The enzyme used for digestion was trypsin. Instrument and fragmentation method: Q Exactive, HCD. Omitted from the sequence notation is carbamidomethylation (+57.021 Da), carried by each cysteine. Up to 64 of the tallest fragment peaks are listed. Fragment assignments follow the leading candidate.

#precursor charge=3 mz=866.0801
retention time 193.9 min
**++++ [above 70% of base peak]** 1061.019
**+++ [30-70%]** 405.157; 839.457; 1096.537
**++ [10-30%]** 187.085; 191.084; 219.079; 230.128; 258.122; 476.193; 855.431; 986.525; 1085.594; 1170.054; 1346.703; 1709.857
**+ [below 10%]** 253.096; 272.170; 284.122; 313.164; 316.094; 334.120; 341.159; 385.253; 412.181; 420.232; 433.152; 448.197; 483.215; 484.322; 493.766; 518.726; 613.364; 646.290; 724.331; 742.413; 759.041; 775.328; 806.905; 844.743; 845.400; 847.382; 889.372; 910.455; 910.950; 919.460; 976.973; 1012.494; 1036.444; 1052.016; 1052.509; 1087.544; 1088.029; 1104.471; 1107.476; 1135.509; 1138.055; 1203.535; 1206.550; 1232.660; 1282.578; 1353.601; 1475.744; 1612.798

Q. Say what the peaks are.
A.
m/z 272.170: y2
m/z 385.253: y3
m/z 484.322: y4
m/z 613.364: y5
m/z 839.457: y7
m/z 420.232: y7^2+
m/z 986.525: y8
m/z 493.766: y8^2+
m/z 1085.594: y9
m/z 1232.660: y10
m/z 1346.703: y11
m/z 1475.744: y12
m/z 1612.798: y13
m/z 806.905: y13^2+
m/z 1709.857: y14
m/z 855.431: y14^2+
m/z 919.460: y15^2+
m/z 976.973: y16^2+
m/z 1012.494: y17^2+
m/z 1061.019: y18^2+
m/z 1096.537: y19^2+
m/z 1170.054: y20^2+
m/z 258.122: b2
m/z 405.157: b3
m/z 476.193: b4
m/z 910.455: y15-H2O^2+
m/z 910.950: y15-NH3^2+
m/z 1052.016: y18-H2O^2+
m/z 1052.509: y18-NH3^2+
m/z 1088.029: y19-NH3^2+
m/z 1138.055: y20-CH4SO^2+
m/z 341.159: b3-CH4SO
m/z 230.128: a2
m/z 448.197: a4
m/z 844.743: p-CH4SO^3+
m/z 191.084: internal-M(ox)A-CO
m/z 219.079: internal-M(ox)A
m/z 284.122: internal-PAD
m/z 334.120: internal-WM(ox)
m/z 412.181: internal-PADQ
m/z 646.290: internal-PADQPH

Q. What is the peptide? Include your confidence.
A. AWM(ox)APADQPHENFVFPEEVLPR 0.99

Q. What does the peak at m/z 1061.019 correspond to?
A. For m/z 1061.019, the assignment is y18^2+: the last 18 residues (PADQPHENFVFPEEVLPR), charge 2+.